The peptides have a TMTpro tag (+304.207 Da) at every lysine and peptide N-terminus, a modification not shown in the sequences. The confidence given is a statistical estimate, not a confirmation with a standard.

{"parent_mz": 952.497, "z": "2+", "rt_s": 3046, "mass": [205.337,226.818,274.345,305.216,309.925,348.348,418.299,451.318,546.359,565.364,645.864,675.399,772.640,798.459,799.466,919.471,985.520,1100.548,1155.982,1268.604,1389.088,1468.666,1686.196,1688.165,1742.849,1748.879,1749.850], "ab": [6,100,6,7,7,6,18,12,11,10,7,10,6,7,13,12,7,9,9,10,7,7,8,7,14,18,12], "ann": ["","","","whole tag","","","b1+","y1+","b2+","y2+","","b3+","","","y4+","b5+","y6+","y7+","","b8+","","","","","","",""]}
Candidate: IQEEDADYANK
Posterior probability: 99%
Modifications: only the fixed ones
Share of listed intensity explained: 35%
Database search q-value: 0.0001
From protein: Predicted exonuclease of the beta-lactamase family (Bd2036, Q6MLH4)
Location: 102-112
Species: Bdellovibrio bacteriovorus
Neutral mass: 1902.979 Da
Order not shown by the fragments: A6-D7

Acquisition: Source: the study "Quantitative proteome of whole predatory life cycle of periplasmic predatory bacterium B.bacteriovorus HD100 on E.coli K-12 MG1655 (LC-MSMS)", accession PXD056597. Organism: Bdellovibrio bacteriovorus HD100. Recorded for this sample: strain: HD100 and K-12 MG1655; material: cell pellet; genotype: wild type; medium: Ca/HEPES buffer. Digestion: trypsin. The instrument used was Orbitrap Fusion Lumos.